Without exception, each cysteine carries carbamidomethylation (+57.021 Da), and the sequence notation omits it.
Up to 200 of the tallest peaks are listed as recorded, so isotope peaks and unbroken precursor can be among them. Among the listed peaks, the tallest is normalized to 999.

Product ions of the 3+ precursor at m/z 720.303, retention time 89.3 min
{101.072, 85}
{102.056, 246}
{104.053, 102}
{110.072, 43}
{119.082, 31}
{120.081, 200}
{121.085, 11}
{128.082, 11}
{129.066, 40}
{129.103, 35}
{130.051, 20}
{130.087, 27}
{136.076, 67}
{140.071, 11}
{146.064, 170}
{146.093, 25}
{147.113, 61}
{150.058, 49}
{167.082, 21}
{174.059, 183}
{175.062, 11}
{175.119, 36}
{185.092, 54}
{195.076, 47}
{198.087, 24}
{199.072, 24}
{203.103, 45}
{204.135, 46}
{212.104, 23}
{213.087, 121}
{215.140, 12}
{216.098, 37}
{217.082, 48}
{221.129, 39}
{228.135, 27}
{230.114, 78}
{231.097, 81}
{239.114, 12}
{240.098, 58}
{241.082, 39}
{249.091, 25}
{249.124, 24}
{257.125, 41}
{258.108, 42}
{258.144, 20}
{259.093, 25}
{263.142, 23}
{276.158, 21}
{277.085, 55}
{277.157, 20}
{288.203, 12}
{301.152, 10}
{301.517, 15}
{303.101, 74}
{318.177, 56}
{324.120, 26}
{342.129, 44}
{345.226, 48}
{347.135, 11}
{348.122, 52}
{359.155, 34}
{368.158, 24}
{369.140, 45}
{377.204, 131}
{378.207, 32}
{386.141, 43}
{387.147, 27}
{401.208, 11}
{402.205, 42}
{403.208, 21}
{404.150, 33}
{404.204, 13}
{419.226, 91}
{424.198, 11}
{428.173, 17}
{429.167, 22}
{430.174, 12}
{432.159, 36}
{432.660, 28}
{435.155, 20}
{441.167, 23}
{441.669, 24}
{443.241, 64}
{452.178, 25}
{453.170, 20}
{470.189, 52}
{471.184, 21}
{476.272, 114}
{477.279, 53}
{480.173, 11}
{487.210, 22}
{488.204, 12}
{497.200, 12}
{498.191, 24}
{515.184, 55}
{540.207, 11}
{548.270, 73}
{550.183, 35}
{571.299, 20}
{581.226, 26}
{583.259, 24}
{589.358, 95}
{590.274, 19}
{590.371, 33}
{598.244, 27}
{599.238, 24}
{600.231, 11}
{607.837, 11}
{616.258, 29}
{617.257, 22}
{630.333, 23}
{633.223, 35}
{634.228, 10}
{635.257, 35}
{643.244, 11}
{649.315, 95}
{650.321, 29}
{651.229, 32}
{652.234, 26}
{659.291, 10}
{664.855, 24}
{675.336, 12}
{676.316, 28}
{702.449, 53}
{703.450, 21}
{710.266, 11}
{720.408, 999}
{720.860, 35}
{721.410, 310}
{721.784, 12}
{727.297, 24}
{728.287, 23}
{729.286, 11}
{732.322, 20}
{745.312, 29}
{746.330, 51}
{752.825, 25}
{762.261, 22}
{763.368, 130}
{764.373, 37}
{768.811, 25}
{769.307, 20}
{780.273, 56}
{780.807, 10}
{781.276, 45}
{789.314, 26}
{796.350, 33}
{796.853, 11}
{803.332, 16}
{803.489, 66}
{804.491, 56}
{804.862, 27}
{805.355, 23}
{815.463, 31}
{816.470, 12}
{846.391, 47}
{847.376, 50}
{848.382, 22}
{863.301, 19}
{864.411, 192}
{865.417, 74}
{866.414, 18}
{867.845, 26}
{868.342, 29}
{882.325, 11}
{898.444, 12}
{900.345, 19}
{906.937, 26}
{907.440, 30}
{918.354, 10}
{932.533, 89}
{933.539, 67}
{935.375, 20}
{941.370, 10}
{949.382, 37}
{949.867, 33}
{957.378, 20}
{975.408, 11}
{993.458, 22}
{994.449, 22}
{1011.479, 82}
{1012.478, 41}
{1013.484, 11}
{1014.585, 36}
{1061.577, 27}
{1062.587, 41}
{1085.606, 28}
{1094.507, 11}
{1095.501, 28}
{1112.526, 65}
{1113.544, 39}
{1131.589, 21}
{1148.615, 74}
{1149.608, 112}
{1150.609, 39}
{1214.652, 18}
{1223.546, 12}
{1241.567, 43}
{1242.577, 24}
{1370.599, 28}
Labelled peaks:
E immonium: 102.056
F immonium: 120.081
y8: 864.411
b1: 174.059
a1: 146.064
y7: 763.368
M immonium: 104.053
y6: 649.315
y4: 419.226
Q immonium: 101.072
y9: 1011.479
y8 13C: 865.417
b2: 303.101
y5: 548.270
y10: 1112.526
y1: 147.113
y3: 318.177
b4-H2O: 515.184
y7-NH3: 746.330
y8-NH3: 847.376
y8-H2O: 846.391
y2: 204.135
b3-H2O: 386.141
y11: 1241.567
y4-NH3: 402.205
y9 13C: 1012.478
y7 13C: 764.373
y1-H2O: 129.103
internal TEQ: 359.155
b3: 404.150
y6 13C: 650.321
y12: 1370.599
y10-NH3: 1095.501
y1-NH3: 130.087
y14-H2O++: 804.862
b6: 789.314
y11 13C: 1242.577
y9-H2O: 993.458
y9-NH3: 994.449
y8-NH3 13C: 848.382
y4-NH3 13C: 403.208
b7-H2O: 900.345
y8 13C2: 866.414
y11-H2O: 1223.546
b5-H2O: 643.244
F immonium 13C: 121.085
b1 13C: 175.062
y10-H2O: 1094.507
y9 13C2: 1013.484
y8-NH3++: 424.198
b7: 918.354
y3-NH3: 301.152
Top hit: (+42.01)-METEQQEETFTNTETNGK
Reliability: 0.90
Modified residues: acetylation on the N-terminus
Matched intensity: 33%
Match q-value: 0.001
Probable second peptide in the scan: M(+15.99)EASDTETQSEETLIVTEK (3+, m/z 719.66): y2 276.158, b2 277.085, b3 348.122, y3 377.204, b4 435.155, y4 476.272, b5 550.183, y5 589.358, b6 651.229, b7 780.273, y7 803.489, y8 932.533, y9 1061.577, y10 1148.615

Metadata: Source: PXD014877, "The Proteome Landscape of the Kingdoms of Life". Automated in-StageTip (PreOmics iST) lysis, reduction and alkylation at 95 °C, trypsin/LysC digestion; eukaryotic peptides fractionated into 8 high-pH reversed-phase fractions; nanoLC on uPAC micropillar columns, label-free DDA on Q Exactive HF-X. Experimental condition: organism: Gallus gallus; fraction: high-pH fraction 7. The digest was prepared with trypsin. Fragmentation method: HCD.